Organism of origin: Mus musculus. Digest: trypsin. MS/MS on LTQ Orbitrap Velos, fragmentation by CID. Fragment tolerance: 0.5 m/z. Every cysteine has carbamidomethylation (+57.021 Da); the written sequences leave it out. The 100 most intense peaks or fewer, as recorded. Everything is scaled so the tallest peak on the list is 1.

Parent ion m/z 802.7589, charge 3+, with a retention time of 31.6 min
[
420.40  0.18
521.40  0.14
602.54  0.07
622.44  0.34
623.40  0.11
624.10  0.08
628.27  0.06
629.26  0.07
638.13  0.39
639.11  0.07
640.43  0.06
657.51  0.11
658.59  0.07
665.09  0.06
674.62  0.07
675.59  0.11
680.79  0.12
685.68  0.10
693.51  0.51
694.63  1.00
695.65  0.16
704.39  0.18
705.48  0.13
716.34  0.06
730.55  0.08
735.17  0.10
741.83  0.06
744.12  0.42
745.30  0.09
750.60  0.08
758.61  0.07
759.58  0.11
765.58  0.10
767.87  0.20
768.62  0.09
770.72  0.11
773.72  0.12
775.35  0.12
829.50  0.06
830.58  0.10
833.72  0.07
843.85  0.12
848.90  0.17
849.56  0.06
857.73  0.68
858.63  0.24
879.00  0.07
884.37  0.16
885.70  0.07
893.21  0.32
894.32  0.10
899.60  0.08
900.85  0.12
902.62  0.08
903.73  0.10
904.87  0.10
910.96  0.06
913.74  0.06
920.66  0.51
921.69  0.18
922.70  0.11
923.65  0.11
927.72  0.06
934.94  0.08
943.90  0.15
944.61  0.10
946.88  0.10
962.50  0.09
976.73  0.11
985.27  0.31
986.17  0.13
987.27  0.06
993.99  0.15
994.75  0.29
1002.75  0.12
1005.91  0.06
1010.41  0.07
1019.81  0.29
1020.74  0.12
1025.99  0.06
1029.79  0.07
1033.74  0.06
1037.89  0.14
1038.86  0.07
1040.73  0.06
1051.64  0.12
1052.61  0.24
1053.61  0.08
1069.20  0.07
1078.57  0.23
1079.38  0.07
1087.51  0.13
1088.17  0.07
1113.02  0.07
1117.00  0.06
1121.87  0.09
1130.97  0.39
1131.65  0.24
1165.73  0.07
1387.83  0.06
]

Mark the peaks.
- 420.40: y4
- 521.40: y5
- 622.44: y6
- 693.51: y7
- 920.66: y9
- 1019.81: y10
- 830.58: b8
- 1040.73: b10
- 638.13: b12^2
- 1387.83: b13
- 694.63: b13^2
- 744.12: b14^2
- 857.73: b16^2
- 893.21: b17^2
- 943.90: b18^2
- 1037.89: b20^2
- 1087.51: b21^2
- 1130.97: b22^2
- 902.62: y9-H2O
- 735.17: b14-H2O^2
- 985.27: b19-H2O^2
- 1121.87: b22-H2O^2
- 623.40: y6 iso1
- 921.69: y9 iso1
- 1020.74: y10 iso1

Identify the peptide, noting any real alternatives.
1) GVTEDDGRPIYALVNLATTSVSK, probability 99%